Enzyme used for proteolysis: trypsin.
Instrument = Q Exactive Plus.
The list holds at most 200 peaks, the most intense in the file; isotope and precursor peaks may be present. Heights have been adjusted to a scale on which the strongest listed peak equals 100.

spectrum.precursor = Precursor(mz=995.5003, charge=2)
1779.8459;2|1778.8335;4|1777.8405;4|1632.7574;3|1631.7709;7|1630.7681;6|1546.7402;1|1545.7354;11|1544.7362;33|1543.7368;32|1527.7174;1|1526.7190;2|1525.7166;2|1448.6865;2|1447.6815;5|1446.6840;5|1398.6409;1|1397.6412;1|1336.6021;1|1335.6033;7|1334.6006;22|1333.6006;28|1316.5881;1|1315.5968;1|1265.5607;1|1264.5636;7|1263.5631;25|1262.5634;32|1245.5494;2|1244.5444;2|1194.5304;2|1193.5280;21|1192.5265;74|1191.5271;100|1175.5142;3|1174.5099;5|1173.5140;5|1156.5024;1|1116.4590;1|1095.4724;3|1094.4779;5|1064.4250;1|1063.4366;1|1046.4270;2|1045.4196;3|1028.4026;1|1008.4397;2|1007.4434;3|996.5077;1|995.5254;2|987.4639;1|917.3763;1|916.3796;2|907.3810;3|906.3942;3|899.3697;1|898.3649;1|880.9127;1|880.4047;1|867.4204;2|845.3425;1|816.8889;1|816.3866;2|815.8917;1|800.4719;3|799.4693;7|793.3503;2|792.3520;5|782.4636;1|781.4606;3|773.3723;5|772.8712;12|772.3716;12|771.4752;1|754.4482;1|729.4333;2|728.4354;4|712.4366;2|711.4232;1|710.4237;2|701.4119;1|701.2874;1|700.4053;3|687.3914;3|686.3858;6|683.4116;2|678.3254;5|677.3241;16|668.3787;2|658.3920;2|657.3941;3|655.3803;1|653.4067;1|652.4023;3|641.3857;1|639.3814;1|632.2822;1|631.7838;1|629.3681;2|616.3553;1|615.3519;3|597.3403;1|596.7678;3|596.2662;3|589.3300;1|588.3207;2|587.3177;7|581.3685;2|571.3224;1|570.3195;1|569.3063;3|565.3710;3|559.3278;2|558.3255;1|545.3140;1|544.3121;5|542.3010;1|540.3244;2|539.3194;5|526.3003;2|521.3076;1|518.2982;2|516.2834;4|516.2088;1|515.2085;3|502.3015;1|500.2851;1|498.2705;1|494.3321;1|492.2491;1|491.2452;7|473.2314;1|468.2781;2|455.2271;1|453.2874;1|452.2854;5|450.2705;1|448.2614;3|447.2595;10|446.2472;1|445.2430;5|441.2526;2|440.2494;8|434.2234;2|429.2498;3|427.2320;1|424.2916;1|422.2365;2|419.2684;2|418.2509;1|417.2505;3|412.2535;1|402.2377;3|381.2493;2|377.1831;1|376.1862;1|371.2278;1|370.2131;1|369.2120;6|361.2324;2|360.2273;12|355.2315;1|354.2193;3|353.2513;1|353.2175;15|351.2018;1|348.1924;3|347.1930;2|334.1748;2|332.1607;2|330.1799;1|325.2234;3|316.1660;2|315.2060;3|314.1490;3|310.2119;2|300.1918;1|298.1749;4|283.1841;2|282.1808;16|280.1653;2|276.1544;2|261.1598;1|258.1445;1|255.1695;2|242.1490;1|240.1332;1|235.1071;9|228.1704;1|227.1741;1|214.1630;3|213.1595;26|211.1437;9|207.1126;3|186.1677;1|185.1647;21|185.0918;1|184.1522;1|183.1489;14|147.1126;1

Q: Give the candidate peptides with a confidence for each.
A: VIFSPIAAPSTNDWGSAEK
Certainty: 0.99

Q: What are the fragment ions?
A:
1191.5271 → y11
1192.5265 → y11 iso1
1544.7362 → y15 iso1
1262.5634 → y12
1543.7368 → y15
1333.6006 → y13
213.1595 → b2
1263.5631 → y12 iso1
1334.6006 → y13 iso1
1193.5280 → y11 iso2
185.1647 → a2
677.3241 → y6
282.1808 → int PIA
353.2175 → int PIAA
183.1489 → int PI-CO
772.3716 → y15^2
360.2273 → b3
772.8712 → y15^2 iso1
1545.7354 → y15 iso2
447.2595 → b4
235.1071 → int FS
211.1437 → int PI
491.2452 → y5
1335.6033 → y13 iso2
799.4693 → b8
1264.5636 → y12 iso2
1631.7709 → y16 iso1
369.2120 → int SPIA
1630.7681 → y16
773.3723 → y15^2 iso2
1446.6840 → y14
1173.5140 → y11-H2O
1094.4779 → y10
1447.6815 → y14 iso1
792.3520 → y7
1174.5099 → y11-H2O iso1
544.3121 → b5
445.2430 → int IFSP
678.3254 → y6 iso1
728.4354 → b7
298.1749 → int SPI
1778.8335 → y17 iso1
1777.8405 → y17
1007.4434 → y9
657.3941 → b6
596.2662 → y11^2
515.2085 → int PSTND
429.2498 → b4-H2O
781.4606 → b8-H2O
800.4719 → b8 iso1
348.1924 → int IFS
596.7678 → y11^2 iso1
354.2193 → int PIAA iso1
448.2614 → b4 iso1
314.1490 → int FSP-H2O
207.1126 → int FS-CO
214.1630 → b2 iso1
906.3942 → y8
1175.5142 → y11-H2O iso2
1095.4724 → y10 iso1
283.1841 → int PIA iso1
816.3866 → y16^2 iso1
526.3003 → b5-H2O
1194.5304 → y11 iso3
1245.5494 → y12-H2O iso1
1779.8459 → y17 iso2
1244.5444 → y12-H2O
658.3920 → b6 iso1
1526.7190 → y15-NH3
332.1607 → int FSP
361.2324 → b3 iso1
347.1930 → y3
276.1544 → y2
710.4237 → b7-H2O
1525.7166 → y15-H2O
1008.4397 → y9 iso1
729.4333 → b7 iso1
434.2234 → y4
280.1653 → int SPI-H2O
1448.6865 → y14 iso2
793.3503 → y7 iso1
186.1677 → a2 iso1
185.0918 → int SP
815.8917 → y16^2
1546.7402 → y15 iso3
545.3140 → b5 iso1
147.1126 → y1
631.7838 → y12^2
184.1522 → int PI-CO iso1
450.2705 → int PIAAP
639.3814 → b6-H2O
492.2491 → y5 iso1
771.4752 → a8
330.1799 → int IFS-H2O
261.1598 → int IF
632.2822 → y12^2 iso1
701.2874 → int PSTNDW
1315.5968 → y13-H2O
258.1445 → y2-H2O
1527.7174 → y15-NH3 iso1
1336.6021 → y13 iso3
816.8889 → y16^2 iso2
782.4636 → b8-H2O iso1
711.4232 → b7-H2O iso1
240.1332 → int AAP
446.2472 → int IFSP iso1
370.2131 → int SPIA iso1
1265.5607 → y12 iso3
473.2314 → y5-H2O
516.2088 → int PSTND iso1

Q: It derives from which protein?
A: Ferritin/DPS domain-containing protein (NEZAVI_LOCUS1854, A0A9P0H0U3), residues 78 to 96.

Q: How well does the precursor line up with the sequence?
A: Theory gives m/z 995.4995; the error is then +0.8 ppm.

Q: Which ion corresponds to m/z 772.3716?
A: The peak at m/z 772.3716 comes from y15^2, that is, the last 15 residues (PIAAPSTNDWGSAEK), charge 2+.